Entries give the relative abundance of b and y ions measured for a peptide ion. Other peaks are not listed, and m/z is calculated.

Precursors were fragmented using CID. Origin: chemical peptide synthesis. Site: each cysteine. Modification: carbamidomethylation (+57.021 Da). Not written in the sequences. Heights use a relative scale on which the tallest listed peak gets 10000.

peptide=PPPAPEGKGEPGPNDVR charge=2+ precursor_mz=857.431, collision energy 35
274.187   1520 [y2]
292.166   23 [b3]
363.203   513 [b4]
389.214   45 [y3]
416.222   9 [b9^2+]
442.217   12 [y8^2+]
460.255   40 [b5]
470.728   21 [y9^2+]
503.257   25 [y4]
529.269   23 [b11^2+]
563.286   159 [y11^2+]
589.298   389 [b6]
600.310   128 [y5]
606.306   26 [b13^2+]
627.807   39 [y12^2+]
646.320   74 [b7]
657.331   96 [y6]
663.328   53 [b14^2+]
676.334   1175 [y13^2+]
711.852   266 [y14^2+]
720.841   28 [b15^2+]
754.384   3721 [y7]
760.379   3799 [y15^2+]
770.376   87 [b16^2+]
774.414   620 [b8]
808.905   10000 [y16^2+]
831.436   154 [b9]
883.427   142 [y8]
940.448   1257 [y9]
960.479   1958 [b10]
1057.531   57 [b11]
1068.543   140 [y10]
1114.553   110 [b12]
1125.565   887 [y11]
1211.605   32 [b13]
1254.607   94 [y12]
1325.648   83 [b14]
1351.660   1326 [y13]
1422.697   249 [y14]
1440.675   2408 [b15]
1519.750   1095 [y15]
1539.744   157 [b16]
1616.803   85 [y16]

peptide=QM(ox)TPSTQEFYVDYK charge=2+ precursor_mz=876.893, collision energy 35
276.101   193 [b2]
310.176   2666 [y2]
377.149   418 [b3]
425.203   3669 [y3]
474.202   65 [b4]
482.227   69 [y7^2+]
524.271   2417 [y4]
546.256   62 [y8^2+]
561.234   108 [b5]
640.296   578 [y10^2+]
662.281   323 [b6]
687.335   3835 [y5]
688.822   10000 [y11^2+]
739.346   2673 [y12^2+]
790.340   247 [b7]
834.403   2803 [y6]
919.383   83 [b8]
963.446   2727 [y7]
1066.451   472 [b9]
1091.504   2167 [y8]
1192.552   1926 [y9]
1229.514   528 [b10]
1279.584   648 [y10]
1328.583   704 [b11]
1376.637   5264 [y11]
1443.610   1494 [b12]
1477.685   1904 [y12]
1606.673   174 [b13]
1624.720   33 [y13]

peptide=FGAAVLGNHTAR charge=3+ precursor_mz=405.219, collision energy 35
174.106   2 [y3^2+]
175.119   50 [y1]
205.097   2454 [b2]
242.635   175 [y4^2+]
246.156   82 [y2]
276.134   1171 [b3]
299.656   208 [y5^2+]
328.167   1156 [y6^2+]
347.171   775 [b4]
347.204   775 [y3]
384.709   2939 [y7^2+]
434.227   20 [b9^2+]
434.243   3826 [y8^2+]
446.240   382 [b5]
469.762   5435 [y9^2+]
484.263   123 [y4]
505.281   5898 [y10^2+]
520.270   3 [b11^2+]
533.791   10000 [y11^2+]
559.324   211 [b6]
598.306   92 [y5]
616.345   19 [b7]
655.327   540 [y6]
730.388   5 [b8]
768.411   256 [y7]
867.447   14 [b9]
867.480   14 [y8]
938.517   1 [y9]

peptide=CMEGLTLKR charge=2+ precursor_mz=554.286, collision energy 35
175.119   1046 [y1]
259.176   118 [y4^2+]
292.078   2396 [b2]
303.214   797 [y2]
315.719   75 [y5^2+]
344.229   549 [y6^2+]
408.751   881 [y7^2+]
416.298   1350 [y3]
421.121   3247 [b3]
467.230   215 [b8^2+]
474.271   967 [y8^2+]
478.142   695 [b4]
517.346   5146 [y4]
591.227   485 [b5]
630.430   1278 [y5]
687.451   9272 [y6]
692.274   283 [b6]
805.358   293 [b7]
816.494   10000 [y7]
933.453   424 [b8]
947.534   536 [y8]

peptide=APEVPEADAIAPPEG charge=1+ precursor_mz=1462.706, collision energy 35
470.225   46 [y5]
494.261   42 [b5]
583.309   80 [y6]
623.304   381 [b6]
654.346   101 [y7]
694.341   277 [b7]
769.373   13 [y8]
809.368   604 [b8]
840.410   33 [y9]
880.405   429 [b9]
969.452   9 [y10]
993.489   3364 [b10]
1064.526   10000 [b11]
1066.505   840 [y11]
1161.579   442 [b12]
1165.573   142 [y12]
1258.631   17 [b13]
1294.616   18 [y13]
1387.674   746 [b14]
1391.669   28 [y14]

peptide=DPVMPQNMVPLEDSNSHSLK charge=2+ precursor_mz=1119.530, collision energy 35
347.229   128 [y3]
443.196   490 [b4]
484.288   129 [y4]
540.249   47 [b5]
565.278   39 [y10^2+]
571.320   139 [y5]
663.338   38 [y12^2+]
668.307   333 [b6]
685.363   565 [y6]
772.395   937 [y7]
782.350   148 [b7]
785.880   106 [y14^2+]
887.422   574 [y8]
898.436   5894 [y16^2+]
913.391   614 [b8]
946.419   92 [b17^2+]
963.956   3098 [y17^2+]
989.935   255 [b18^2+]
1012.459   2996 [b9]
1013.490   776 [y18^2+]
1016.464   459 [y9]
1046.477   512 [b19^2+]
1062.017   9590 [y19^2+]
1129.548   122 [y10]
1222.596   149 [b11]
1226.601   10000 [y11]
1325.670   1642 [y12]
1351.638   234 [b12]
1456.710   505 [y13]
1466.665   373 [b13]
1553.697   331 [b14]
1570.753   586 [y14]
1667.740   59 [b15]
1698.812   66 [y15]
1795.864   3096 [y16]
1891.831   50 [b17]
1926.905   270 [y17]
1978.863   15 [b18]

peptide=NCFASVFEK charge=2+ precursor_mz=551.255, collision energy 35
261.650   8 [y4^2+]
275.081   3792 [b2]
276.155   628 [y2]
305.166   3 [y5^2+]
340.684   9 [y6^2+]
414.219   63 [y7^2+]
422.149   2042 [b3]
423.224   1726 [y3]
493.186   941 [b4]
494.234   2347 [y8^2+]
522.292   787 [y4]
580.218   157 [b5]
609.324   2568 [y5]
679.287   190 [b6]
680.361   4985 [y6]
827.430   10000 [y7]
955.398   223 [b8]
987.460   79 [y8]

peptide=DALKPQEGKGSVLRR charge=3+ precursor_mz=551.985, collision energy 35
166.114   5 [y2^2+]
175.119   275 [y1]
187.071   289 [b2]
263.155   24 [b5^2+]
272.190   103 [y4^2+]
300.155   242 [b3]
327.184   34 [b6^2+]
331.220   35 [y2]
344.217   151 [y6^2+]
408.264   164 [y7^2+]
428.250   161 [b4]
436.775   1774 [y8^2+]
444.304   248 [y3]
484.264   222 [b9^2+]
501.296   200 [y9^2+]
512.775   146 [b10^2+]
525.303   358 [b5]
543.373   1202 [y4]
556.291   98 [b11^2+]
565.325   232 [y10^2+]
605.825   583 [b12^2+]
613.852   10000 [y11^2+]
630.405   163 [y5]
653.362   174 [b6]
662.367   153 [b13^2+]
677.899   1804 [y12^2+]
687.426   222 [y6]
734.441   1246 [y13^2+]
740.418   894 [b14^2+]
782.404   253 [b7]
815.521   59 [y7]
839.426   40 [b8]
872.542   100 [y8]
967.521   47 [b9]
1001.585   13 [y9]
1024.542   15 [b10]
1111.574   3 [b11]
1129.644   5 [y10]
1210.643   8 [b12]
1323.727   4 [b13]

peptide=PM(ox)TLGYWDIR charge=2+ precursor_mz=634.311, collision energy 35
245.095   1841 [b2]
288.203   10000 [y2]
346.143   1132 [b3]
376.690   33 [y5^2+]
403.230   721 [y3]
405.201   22 [y6^2+]
459.227   1270 [b4]
461.743   8 [y7^2+]
512.267   14 [y8^2+]
516.249   119 [b5]
585.784   460 [y9^2+]
589.309   1617 [y4]
679.312   619 [b6]
752.373   1310 [y5]
809.394   5845 [y6]
865.391   413 [b7]
922.478   2368 [y7]
980.418   8301 [b8]
1023.526   6558 [y8]
1093.502   262 [b9]
1170.561   461 [y9]

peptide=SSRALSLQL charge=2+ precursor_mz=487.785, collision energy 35
132.102   1 [y1]
175.071   22 [b2]
201.608   157 [b4^2+]
258.150   3 [b5^2+]
260.160   1271 [y2]
301.666   31 [b6^2+]
331.172   363 [b3]
358.208   821 [b7^2+]
373.245   481 [y3]
402.210   193 [b4]
422.238   10000 [b8^2+]
444.269   127 [y8^2+]
460.277   1460 [y4]
515.294   3574 [b5]
573.361   104 [y5]
602.326   1202 [b6]
644.398   191 [y6]
715.410   3372 [b7]
800.499   85 [y7]
843.468   1594 [b8]
887.531   4 [y8]

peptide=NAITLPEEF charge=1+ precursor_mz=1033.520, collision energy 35
295.129   48 [y2]
299.171   60 [b3]
400.219   291 [b4]
424.171   75 [y3]
513.303   1078 [b5]
521.224   10000 [y4]
610.356   84 [b6]
634.308   1143 [y5]
735.356   1197 [y6]
739.398   179 [b7]
848.440   389 [y7]
868.441   1650 [b8]
919.477   70 [y8]

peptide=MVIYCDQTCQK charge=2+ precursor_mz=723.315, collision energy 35
231.116   1650 [b2]
275.171   204 [y2]
344.200   2109 [b3]
390.171   25 [y6^2+]
435.202   1405 [y3]
470.187   458 [y7^2+]
507.264   901 [b4]
536.250   2207 [y4]
551.718   1932 [y8^2+]
608.260   8823 [y9^2+]
657.794   615 [y10^2+]
664.308   1078 [y5]
667.294   973 [b5]
779.335   3123 [y6]
782.321   739 [b6]
910.380   1107 [b7]
939.366   7290 [y7]
1011.427   882 [b8]
1102.429   10000 [y8]
1171.458   439 [b9]
1215.513   3416 [y9]
1299.517   781 [b10]
1314.582   99 [y10]

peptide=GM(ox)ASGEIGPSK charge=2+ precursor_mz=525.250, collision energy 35
147.113   3 [y1]
205.064   3049 [b2]
234.145   316 [y2]
251.155   53 [y5^2+]
276.101   1871 [b3]
331.198   2072 [y3]
344.187   72 [y7^2+]
363.133   1331 [b4]
388.219   6240 [y4]
420.155   320 [b5]
423.222   327 [y9^2+]
496.740   1635 [y10^2+]
501.303   3059 [y5]
549.197   738 [b6]
630.346   681 [y6]
662.281   2355 [b7]
687.367   4099 [y7]
719.303   1064 [b8]
774.399   6104 [y8]
816.356   157 [b9]
845.436   10000 [y9]
903.388   519 [b10]
992.472   8 [y10]

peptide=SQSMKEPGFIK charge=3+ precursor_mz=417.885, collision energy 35
147.113   69 [y1]
204.136   5 [y3^2+]
216.098   1290 [b2]
260.197   172 [y2]
281.173   1165 [y5^2+]
281.636   1165 [b5^2+]
303.130   190 [b3]
345.695   46 [y6^2+]
346.158   637 [b6^2+]
394.684   140 [b7^2+]
409.742   258 [y7^2+]
423.195   6 [b8^2+]
434.170   71 [b4]
464.287   146 [y4]
475.262   783 [y8^2+]
496.729   84 [b9^2+]
518.778   10000 [y9^2+]
553.271   147 [b10^2+]
561.340   1277 [y5]
562.265   419 [b5]
582.808   143 [y10^2+]
690.382   95 [y6]
691.308   318 [b6]
818.477   40 [y7]
845.382   3 [b8]
992.451   15 [b9]